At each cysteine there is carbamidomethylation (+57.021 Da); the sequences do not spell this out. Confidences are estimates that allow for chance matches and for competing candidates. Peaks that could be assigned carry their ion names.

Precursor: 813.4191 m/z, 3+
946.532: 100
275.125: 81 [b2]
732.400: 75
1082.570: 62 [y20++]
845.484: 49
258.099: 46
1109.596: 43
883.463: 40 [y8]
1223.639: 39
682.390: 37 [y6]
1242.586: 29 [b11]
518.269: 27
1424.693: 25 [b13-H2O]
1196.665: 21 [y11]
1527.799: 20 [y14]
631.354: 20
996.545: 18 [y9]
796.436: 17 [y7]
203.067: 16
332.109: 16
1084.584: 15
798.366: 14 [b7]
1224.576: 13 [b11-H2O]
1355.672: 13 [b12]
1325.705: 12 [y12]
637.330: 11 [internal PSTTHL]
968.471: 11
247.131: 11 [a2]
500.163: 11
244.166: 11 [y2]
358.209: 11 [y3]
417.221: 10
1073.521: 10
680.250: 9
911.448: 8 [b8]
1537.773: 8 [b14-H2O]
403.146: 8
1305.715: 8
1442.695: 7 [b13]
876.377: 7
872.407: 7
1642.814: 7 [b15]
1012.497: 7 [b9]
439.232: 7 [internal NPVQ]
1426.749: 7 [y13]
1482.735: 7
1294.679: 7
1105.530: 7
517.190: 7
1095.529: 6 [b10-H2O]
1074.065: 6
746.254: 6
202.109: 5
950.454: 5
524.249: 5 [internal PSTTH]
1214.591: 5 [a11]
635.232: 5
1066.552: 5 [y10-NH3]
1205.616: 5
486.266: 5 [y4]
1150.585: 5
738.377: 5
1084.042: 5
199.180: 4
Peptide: HHPSTTHLTTELSLSNPVQNPK (confident)
Modified residues: none
Formula: C105H168N32O35
Precursor mass error: +0.2 ppm
Organism: Danio rerio
Precursor neutral mass: 2437.235 Da
Order taken from the database: P3-H7, P17-V18, P21-K22

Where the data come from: This sample is of Danio rerio origin. Sample conditions: material: regenerating mandible tissue. The peptides result from digestion with trypsin. The spectra were recorded on Q Exactive HF. Charge deconvolution was applied to those fragments whose charge was readable.